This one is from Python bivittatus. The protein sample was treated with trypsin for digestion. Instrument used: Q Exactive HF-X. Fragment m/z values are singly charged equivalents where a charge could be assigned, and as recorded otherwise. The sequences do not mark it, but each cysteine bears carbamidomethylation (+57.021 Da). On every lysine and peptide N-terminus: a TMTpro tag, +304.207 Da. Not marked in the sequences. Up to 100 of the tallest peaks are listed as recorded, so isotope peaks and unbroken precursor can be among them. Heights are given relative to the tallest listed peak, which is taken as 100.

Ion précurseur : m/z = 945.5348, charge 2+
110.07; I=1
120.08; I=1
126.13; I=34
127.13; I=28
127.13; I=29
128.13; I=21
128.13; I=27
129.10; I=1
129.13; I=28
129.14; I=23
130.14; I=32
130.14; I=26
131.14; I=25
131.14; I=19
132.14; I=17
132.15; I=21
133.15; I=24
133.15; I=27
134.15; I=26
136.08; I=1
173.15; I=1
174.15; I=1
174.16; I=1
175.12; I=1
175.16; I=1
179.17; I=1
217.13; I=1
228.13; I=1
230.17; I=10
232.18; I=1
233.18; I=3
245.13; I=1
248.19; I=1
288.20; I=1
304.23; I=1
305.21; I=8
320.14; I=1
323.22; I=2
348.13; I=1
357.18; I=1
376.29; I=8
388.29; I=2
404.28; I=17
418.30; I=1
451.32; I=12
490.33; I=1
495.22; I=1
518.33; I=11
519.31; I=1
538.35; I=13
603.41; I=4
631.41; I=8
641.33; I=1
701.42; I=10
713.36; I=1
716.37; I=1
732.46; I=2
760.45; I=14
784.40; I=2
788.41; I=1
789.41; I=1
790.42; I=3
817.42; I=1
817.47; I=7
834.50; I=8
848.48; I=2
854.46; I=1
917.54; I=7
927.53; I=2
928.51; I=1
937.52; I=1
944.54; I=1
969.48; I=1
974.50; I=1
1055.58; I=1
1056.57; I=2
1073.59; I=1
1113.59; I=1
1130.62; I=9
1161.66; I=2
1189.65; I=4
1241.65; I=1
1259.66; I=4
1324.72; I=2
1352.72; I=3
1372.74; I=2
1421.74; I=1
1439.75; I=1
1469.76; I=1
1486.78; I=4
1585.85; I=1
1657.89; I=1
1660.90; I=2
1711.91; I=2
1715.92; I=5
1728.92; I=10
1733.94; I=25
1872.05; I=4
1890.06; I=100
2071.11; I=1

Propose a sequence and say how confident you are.
* VNLEGQPFYSK (0.99)

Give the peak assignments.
[(1890.06, "p+"), (126.13, "reporter ion"), (130.14, "reporter ion"), (127.13, "reporter ion"), (129.13, "reporter ion"), (127.13, "reporter ion"), (133.15, "reporter ion"), (128.13, "reporter ion"), (134.15, "reporter ion"), (130.14, "reporter ion"), (131.14, "reporter ion"), (133.15, "reporter ion"), (129.14, "reporter ion"), (132.15, "reporter ion"), (128.13, "reporter ion"), (131.14, "reporter ion"), (132.14, "reporter ion"), (404.28, "b1+"), (760.45, "b4+"), (538.35, "y2+"), (451.32, "y1+"), (518.33, "b2+"), (701.42, "y3+"), (1130.62, "y7+"), (305.21, "cleaved tag"), (631.41, "b3+"), (376.29, "a1+"), (817.47, "b5+"), (603.41, "a3+"), (1486.78, "y10+"), (1259.66, "y8+"), (1189.65, "b8+"), (1352.72, "b9+"), (848.48, "y4+"), (927.53, "b6-H2O+"), (1372.74, "y9+"), (1056.57, "y6-NH3+"), (732.46, "a4+"), (1161.66, "a8+"), (1324.72, "a9+"), (928.51, "b6-NH3+"), (1439.75, "b10+"), (136.08, "imm. Y"), (1073.59, "y6+"), (228.13, "int. NL"), (217.13, "int. PF-CO"), (245.13, "int. PF"), (490.33, "a2+"), (1055.58, "y6-H2O+"), (1241.65, "y8-H2O+"), (1113.59, "y7-NH3+"), (1469.76, "y10-NH3+"), (1421.74, "b10-H2O+"), (495.22, "int. PFYS"), (357.18, "int. NLE"), (120.08, "imm. F")]

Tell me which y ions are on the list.
y1, y2, y3, y4, y6, y7, y8, y9 and y10.

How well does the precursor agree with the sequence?
Theory gives m/z 945.5345; the error is then +0.3 ppm.